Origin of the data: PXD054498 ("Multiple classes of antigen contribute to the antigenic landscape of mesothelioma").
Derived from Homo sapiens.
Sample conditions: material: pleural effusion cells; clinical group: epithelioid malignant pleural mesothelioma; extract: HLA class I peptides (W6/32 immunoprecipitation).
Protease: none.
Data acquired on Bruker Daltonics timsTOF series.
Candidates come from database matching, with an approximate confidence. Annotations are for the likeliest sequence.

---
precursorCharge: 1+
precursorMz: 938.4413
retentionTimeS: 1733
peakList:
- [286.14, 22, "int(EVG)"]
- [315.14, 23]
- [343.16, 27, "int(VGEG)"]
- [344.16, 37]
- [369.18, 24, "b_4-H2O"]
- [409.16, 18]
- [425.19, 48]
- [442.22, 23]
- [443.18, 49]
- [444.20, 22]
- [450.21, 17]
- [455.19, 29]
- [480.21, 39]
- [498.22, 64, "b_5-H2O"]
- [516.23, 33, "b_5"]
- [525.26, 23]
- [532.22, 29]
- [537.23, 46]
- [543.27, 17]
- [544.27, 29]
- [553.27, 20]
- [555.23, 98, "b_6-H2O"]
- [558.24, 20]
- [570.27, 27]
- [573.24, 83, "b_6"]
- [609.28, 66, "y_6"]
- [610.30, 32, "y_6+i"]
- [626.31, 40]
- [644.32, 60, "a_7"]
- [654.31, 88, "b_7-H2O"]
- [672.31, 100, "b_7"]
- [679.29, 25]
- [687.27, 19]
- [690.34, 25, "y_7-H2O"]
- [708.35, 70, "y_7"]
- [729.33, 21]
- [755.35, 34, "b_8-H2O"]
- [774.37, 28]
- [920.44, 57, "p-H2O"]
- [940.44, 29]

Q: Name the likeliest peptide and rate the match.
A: TEVGEGVTF
P(correct): 0.99
Alternatives: -

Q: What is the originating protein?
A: Importin-11 (IPO11, Q9UI26), residues 305 to 313.

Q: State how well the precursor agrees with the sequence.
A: Expected m/z 938.4466; deviation -5.6 ppm.